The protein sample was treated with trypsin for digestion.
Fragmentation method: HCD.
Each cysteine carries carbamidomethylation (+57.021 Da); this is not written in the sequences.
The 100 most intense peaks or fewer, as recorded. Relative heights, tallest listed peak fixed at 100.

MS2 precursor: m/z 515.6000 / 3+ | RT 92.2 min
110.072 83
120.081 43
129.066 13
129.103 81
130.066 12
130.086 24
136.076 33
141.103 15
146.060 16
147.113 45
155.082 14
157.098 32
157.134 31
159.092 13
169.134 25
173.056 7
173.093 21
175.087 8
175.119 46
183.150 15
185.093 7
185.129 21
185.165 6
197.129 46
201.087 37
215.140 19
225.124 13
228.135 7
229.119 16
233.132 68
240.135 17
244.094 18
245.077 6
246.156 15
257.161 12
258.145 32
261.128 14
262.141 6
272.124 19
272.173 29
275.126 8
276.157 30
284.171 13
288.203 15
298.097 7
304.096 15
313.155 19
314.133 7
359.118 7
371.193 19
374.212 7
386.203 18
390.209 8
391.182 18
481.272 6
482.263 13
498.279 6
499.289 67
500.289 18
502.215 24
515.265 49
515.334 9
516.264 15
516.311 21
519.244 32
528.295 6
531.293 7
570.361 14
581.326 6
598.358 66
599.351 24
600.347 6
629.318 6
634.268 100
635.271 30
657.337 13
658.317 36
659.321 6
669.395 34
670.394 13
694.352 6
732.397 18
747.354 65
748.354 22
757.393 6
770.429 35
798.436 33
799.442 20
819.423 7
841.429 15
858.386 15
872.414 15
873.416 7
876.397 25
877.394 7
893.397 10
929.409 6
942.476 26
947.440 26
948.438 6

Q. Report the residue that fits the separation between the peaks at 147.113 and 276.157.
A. Peak-to-peak difference 129.044; matches glutamate (E), residue mass 129.043.

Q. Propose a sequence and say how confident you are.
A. {"KQELVAELDQDEK": "99%"}

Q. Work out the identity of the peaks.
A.
634.268 → y(5)
129.103 → y(1)-H2O
499.289 → b(4)
598.358 → b(5)
747.354 → y(6)
147.113 → y(1)
120.081 → b(2)-H2O++
669.395 → b(6)
798.436 → b(7)
258.145 → y(2)-H2O
519.244 → y(4)
635.271 → y(5) 13C
276.157 → y(2)
947.440 → y(8)
876.397 → y(7)
502.215 → y(4)-NH3
130.086 → y(1)-NH3
748.354 → y(6) 13C
799.442 → b(7) 13C
371.193 → int(QEL)
500.289 → b(4) 13C
391.182 → y(3)
386.203 → b(3)
240.135 → b(2)-NH3
858.386 → y(7)-H2O
570.361 → a(5)
670.394 → b(6) 13C
482.263 → b(4)-NH3
257.161 → b(2)
130.066 → y(2)-NH3++
359.118 → int(DQD)
185.093 → b(3)-NH3++
877.394 → y(7) 13C
948.438 → y(8) 13C
581.326 → b(5)-NH3
481.272 → b(4)-H2O

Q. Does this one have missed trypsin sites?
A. 1, on the C-terminal side of K1.

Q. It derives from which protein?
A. Mitogen-activated protein kinase kinase kinase 7 (MAP3K7, O43318), residues 547 to 559.